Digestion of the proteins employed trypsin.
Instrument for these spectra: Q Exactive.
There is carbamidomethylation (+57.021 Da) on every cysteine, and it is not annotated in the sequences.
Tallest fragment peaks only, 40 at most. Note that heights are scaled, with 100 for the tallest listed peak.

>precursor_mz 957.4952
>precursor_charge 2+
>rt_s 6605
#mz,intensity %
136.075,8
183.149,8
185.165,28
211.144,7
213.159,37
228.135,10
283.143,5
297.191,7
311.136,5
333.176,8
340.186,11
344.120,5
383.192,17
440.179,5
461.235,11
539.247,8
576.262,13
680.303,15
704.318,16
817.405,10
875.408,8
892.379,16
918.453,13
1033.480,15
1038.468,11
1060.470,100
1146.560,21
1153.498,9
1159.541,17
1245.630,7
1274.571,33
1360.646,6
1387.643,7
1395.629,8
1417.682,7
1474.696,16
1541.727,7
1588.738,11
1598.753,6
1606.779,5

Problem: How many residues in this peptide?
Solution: 18 amino acid residues.

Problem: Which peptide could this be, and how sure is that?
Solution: LVLNGGDVLDTLQDQGEK
Probability: 0.99

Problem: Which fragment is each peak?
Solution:
y3	333.176
y4	461.235
y5	576.262
y6	704.318
y7	817.405
y8	918.453
y9	1033.480
y10	1146.560
y11	1245.630
y12	1360.646
y13	1417.682
y14	1474.696
y15	1588.738
b2	213.159
a2	185.165
int NGGD	344.120
Probably mixed in: GFIGPGIDVPAPDMSTGER [z=2] - y6 680.303, y8 892.379, y10 1060.470, y11 1159.541, y12 1274.571, y13 1387.643, y15 1541.727, y16 1598.753